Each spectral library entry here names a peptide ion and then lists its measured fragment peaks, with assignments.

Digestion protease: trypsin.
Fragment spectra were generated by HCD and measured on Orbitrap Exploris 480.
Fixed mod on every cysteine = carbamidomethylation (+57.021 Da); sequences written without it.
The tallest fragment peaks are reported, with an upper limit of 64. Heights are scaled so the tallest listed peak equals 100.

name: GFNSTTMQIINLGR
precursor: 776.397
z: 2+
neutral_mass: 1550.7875
mzs: [101.071,110.071,120.081,129.066,129.102,130.086,136.075,147.113,169.134,175.119,177.102,197.128,202.082,205.097,214.155,216.098,232.140,242.150,244.091,258.142,283.143,294.181,319.140,322.186,353.180,405.109,410.203,459.266,558.288,572.352,594.339,594.838,629.327,639.233,657.238,682.379,685.437,734.422,758.393,759.383,767.396,769.740,770.073,770.408,781.450,813.494,836.410,892.466,892.961,893.462,894.512,906.470,927.475,944.535,978.526,1033.528,1034.520,1042.538,1045.581,1146.628,1187.670,1188.669,1233.661,1300.650]
intensities: [39,20,56,16,51,15,17,32,15,37,48,32,19,33,50,21,34,22,16,15,14,16,18,15,15,16,28,55,29,54,22,34,30,17,15,25,44,35,38,36,18,53,30,15,30,73,22,14,24,34,15,25,16,73,24,14,34,17,100,56,21,37,43,17]
ion: ["Q immonium",null,"F immonium",null,null,null,null,null,null,"y1","a2",null,null,"b2",null,null,"y2",null,null,null,null,null,"b3",null,null,null,null,"y4",null,"y5",null,null,null,null,null,null,"y6",null,null,null,"parent-H2O++",null,null,null,null,"y7",null,null,null,null,null,null,null,"y8",null,null,null,null,"y9","y10",null,null,"y11",null]
Estimated probability: 90%

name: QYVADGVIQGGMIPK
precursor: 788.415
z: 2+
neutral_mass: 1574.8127
mzs: [101.071,102.055,120.081,129.102,136.076,147.113,159.092,173.128,175.119,185.165,201.123,213.159,215.139,226.155,227.102,243.133,244.165,246.124,247.108,264.134,274.119,292.129,306.159,330.167,346.176,373.187,374.172,391.198,421.187,430.243,527.224,532.218,549.245,559.251,582.326,602.339,617.254,673.416,701.410,716.331,730.393,756.431,771.417,772.404,779.409,779.909,829.398,843.478,917.468,927.512,936.403,999.570,1046.530,1056.586,1065.447,1114.596,1133.566,1136.485,1163.645,1185.632,1201.573,1246.661,1284.699,1314.660]
intensities: [13,14,14,52,16,29,48,42,20,13,46,18,21,11,22,12,94,14,24,63,22,48,29,35,12,12,36,31,24,17,12,12,20,15,34,55,15,43,100,13,23,14,19,25,30,47,15,41,14,62,19,35,11,18,15,36,38,15,18,52,13,13,31,14]
ion: ["a1",null,null,"y1-H2O","Y immonium","y1",null,null,null,"internal VI-CO",null,"internal VI",null,"y2-H2O",null,null,"y2",null,null,"a2","b2-H2O","b2",null,null,null,"b3-H2O","b3-NH3","b3",null,null,null,null,null,"b5-H2O",null,"y6","b6-NH3",null,null,"b7-NH3","y7",null,null,null,"parent-H2O++","parent-NH3++",null,"y8",null,null,null,"y10",null,null,null,"y11",null,null,null,"y12","b12-H2O",null,"y13","b13-H2O"]
Estimated probability: 99%

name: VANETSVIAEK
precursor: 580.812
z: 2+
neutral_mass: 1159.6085
mzs: [102.055,110.072,120.081,129.102,130.086,136.076,143.118,147.113,157.097,166.086,171.113,186.087,216.097,226.082,232.140,244.093,247.111,256.165,262.085,276.156,285.155,347.192,361.154,388.671,449.212,457.199,460.277,474.548,477.749,486.753,514.715,516.261,532.244,548.816,559.347,564.249,571.781,572.293,603.767,612.775,637.796,646.378,661.288,667.283,669.796,679.313,711.313,712.333,743.313,747.425,760.848,776.336,792.851,849.398,876.466,886.458,913.397,964.424,973.491,990.512,1028.417,1044.521,1061.547,1072.516]
intensities: [8,9,10,65,7,26,94,20,27,27,79,13,17,11,13,22,17,16,12,13,22,37,7,20,8,10,30,7,9,9,9,11,11,15,14,9,7,10,8,78,18,44,7,7,49,8,25,30,29,91,14,28,10,7,44,7,11,7,16,100,10,17,52,10]
ion: ["E immonium",null,null,"y1-H2O","y1-NH3",null,"a2","y1",null,null,"b2","internal AN","internal NE-CO","internal NE-H2O",null,"internal NE",null,null,null,"y2","b3","y3",null,null,null,null,"y4",null,null,"y9-H2O++",null,null,null,null,"y5",null,null,"parent-NH3++",null,null,null,"y6",null,null,null,null,null,null,null,"y7",null,null,null,null,"y8",null,null,null,"y9-NH3","y9",null,"y10-NH3","y10",null]
Estimated probability: 99%

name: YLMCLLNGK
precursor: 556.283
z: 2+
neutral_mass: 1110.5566
mzs: [101.071,102.055,104.053,110.071,120.081,129.066,129.102,130.086,136.076,143.118,147.113,169.134,171.076,171.113,175.119,183.149,185.165,189.087,197.128,199.180,200.139,201.123,204.134,211.144,213.160,217.082,227.175,231.097,233.165,249.160,258.144,268.165,274.101,277.154,318.178,341.181,344.183,351.203,353.256,405.162,450.243,485.279,544.348,547.326,548.314,566.334,597.300,597.820,641.341,699.377,704.376,732.405,808.461,835.416,844.491,845.483,885.444,887.567,895.490,902.509,943.556,948.498,1015.596,1024.535]
intensities: [6,12,9,10,44,8,61,10,64,25,26,14,12,20,7,100,12,12,8,18,8,7,19,27,15,17,6,35,16,48,8,22,14,17,8,7,11,19,8,6,6,5,5,39,10,8,13,6,10,6,17,23,9,36,11,8,14,5,18,84,10,6,20,12]
ion: [null,null,"M immonium",null,null,null,"y1-H2O","y1-NH3","Y immonium",null,"y1",null,null,null,null,null,null,null,null,null,null,null,"y2",null,null,null,null,null,null,"a2",null,null,null,"b2","y3",null,null,null,null,"internal LMC",null,null,"y5",null,null,null,null,null,null,null,"y6",null,null,"y7",null,null,null,null,null,null,null,"y8",null,null]
Estimated probability: 90%

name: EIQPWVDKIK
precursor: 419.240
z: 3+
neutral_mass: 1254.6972
mzs: [101.071,102.055,104.053,120.081,125.071,129.066,129.102,130.086,136.076,143.118,147.113,157.133,159.092,171.113,175.119,185.128,197.128,209.092,215.139,225.123,226.156,242.149,256.144,260.197,262.119,284.139,284.198,333.185,353.183,354.213,357.252,371.240,388.292,395.175,414.269,443.263,443.764,445.241,456.280,474.213,479.268,484.324,485.311,498.292,498.783,503.321,504.315,527.777,528.267,536.782,556.346,589.244,593.323,599.347,601.345,602.388,608.302,655.414,674.333,702.324,738.425,788.464,870.454,898.450]
intensities: [25,3,5,29,4,6,19,5,7,3,13,76,7,3,20,29,33,3,12,6,4,3,7,4,3,7,3,3,5,4,3,10,3,3,6,18,20,3,3,3,28,12,12,8,17,8,3,3,4,100,22,8,18,3,3,13,3,28,3,8,3,11,4,4]
ion: ["Q immonium","a1",null,null,null,null,"y1-H2O","y1-NH3",null,null,"y1",null,"W immonium",null,null,null,null,null,"a2","b2-H2O",null,null,null,"y2",null,null,null,null,"b3-H2O",null,null,null,"y3",null,null,"y7++","y7++ M+1",null,null,null,null,null,"y4-H2O","y8-H2O++","y8-NH3++","y4",null,null,null,null,null,null,null,null,null,"y5",null,null,null,null,null,"y6",null,null]
Estimated probability: 99%